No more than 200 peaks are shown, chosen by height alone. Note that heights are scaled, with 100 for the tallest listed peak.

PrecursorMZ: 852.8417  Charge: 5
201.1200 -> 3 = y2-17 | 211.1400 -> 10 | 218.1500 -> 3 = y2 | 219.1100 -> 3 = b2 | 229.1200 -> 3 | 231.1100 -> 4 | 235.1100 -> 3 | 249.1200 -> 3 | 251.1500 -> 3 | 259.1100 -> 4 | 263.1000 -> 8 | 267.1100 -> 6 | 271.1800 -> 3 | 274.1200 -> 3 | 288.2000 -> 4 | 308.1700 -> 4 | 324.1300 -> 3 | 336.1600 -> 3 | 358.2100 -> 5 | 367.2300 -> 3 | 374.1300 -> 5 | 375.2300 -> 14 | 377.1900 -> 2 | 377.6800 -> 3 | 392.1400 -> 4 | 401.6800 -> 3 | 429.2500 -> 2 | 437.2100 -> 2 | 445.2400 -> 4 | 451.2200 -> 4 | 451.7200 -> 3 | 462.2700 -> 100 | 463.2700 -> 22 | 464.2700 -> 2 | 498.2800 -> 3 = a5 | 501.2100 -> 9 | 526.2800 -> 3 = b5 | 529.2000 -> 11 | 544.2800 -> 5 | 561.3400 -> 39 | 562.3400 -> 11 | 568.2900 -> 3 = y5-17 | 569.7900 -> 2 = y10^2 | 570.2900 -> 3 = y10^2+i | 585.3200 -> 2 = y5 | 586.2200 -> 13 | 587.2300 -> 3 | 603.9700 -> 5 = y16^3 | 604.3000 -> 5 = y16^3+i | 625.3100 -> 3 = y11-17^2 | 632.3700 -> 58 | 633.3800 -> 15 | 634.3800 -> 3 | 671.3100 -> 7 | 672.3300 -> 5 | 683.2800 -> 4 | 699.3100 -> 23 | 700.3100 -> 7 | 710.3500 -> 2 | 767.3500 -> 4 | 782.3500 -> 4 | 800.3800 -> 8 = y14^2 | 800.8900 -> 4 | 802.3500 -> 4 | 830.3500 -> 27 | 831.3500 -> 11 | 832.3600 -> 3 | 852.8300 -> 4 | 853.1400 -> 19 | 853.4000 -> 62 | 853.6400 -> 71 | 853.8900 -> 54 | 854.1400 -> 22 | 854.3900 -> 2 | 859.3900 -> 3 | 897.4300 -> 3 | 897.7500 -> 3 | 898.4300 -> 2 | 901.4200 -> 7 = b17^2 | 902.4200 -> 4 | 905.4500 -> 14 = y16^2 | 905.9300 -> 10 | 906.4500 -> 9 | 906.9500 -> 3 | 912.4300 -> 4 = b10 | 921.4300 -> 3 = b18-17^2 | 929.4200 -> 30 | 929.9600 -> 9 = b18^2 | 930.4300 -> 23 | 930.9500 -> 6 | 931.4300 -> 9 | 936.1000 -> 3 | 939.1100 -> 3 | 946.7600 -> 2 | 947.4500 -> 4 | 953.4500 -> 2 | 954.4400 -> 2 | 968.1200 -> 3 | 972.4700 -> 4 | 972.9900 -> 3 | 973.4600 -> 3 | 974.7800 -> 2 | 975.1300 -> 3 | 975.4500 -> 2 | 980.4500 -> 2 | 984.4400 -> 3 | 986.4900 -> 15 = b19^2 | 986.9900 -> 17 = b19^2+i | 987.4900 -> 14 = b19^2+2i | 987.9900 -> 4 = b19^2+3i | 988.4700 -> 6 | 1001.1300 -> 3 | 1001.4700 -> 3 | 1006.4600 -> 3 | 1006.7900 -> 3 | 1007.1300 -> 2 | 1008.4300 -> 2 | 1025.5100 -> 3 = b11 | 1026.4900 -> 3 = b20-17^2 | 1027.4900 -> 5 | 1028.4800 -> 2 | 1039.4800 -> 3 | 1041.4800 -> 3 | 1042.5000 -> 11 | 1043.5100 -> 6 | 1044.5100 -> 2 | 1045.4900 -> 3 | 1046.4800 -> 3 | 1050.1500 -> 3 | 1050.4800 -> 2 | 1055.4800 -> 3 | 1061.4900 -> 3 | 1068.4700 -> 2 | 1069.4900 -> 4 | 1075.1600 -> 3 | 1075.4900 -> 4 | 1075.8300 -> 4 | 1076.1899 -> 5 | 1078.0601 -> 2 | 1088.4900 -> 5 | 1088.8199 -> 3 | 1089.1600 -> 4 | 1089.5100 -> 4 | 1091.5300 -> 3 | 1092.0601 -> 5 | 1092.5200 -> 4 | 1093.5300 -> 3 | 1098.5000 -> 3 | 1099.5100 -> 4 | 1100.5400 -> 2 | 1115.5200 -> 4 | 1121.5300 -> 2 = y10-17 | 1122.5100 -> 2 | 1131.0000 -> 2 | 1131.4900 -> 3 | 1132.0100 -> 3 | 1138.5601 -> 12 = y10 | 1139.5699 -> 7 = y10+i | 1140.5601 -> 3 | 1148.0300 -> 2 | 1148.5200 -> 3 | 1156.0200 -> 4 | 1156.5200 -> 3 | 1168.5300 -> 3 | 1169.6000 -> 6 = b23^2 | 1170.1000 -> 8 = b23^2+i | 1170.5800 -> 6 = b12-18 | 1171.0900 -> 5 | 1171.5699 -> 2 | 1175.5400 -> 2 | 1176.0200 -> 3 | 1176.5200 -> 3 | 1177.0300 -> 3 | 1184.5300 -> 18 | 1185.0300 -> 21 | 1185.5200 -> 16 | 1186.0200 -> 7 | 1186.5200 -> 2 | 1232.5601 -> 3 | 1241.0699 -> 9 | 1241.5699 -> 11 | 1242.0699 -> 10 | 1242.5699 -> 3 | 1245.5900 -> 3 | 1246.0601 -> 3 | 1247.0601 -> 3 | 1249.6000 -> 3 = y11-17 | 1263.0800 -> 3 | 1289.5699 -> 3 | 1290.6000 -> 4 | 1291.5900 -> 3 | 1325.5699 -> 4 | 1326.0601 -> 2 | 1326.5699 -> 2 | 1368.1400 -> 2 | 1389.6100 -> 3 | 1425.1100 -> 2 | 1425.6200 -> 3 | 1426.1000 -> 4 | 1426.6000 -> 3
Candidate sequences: {"AFVAHGGTNGIYEAIYHGIPIVGIPLFADQPDNINHMVAK": 0.90}
Modifications: none; Theoretical neutral mass: 4259.1626 Da; Taxon: Rattus norvegicus

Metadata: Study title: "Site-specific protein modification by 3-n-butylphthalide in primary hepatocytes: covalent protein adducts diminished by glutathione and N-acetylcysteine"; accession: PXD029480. Sample source (organism): Rattus norvegicus. Digestion protease: trypsin. The peptides were measured on Q Exactive HF-X.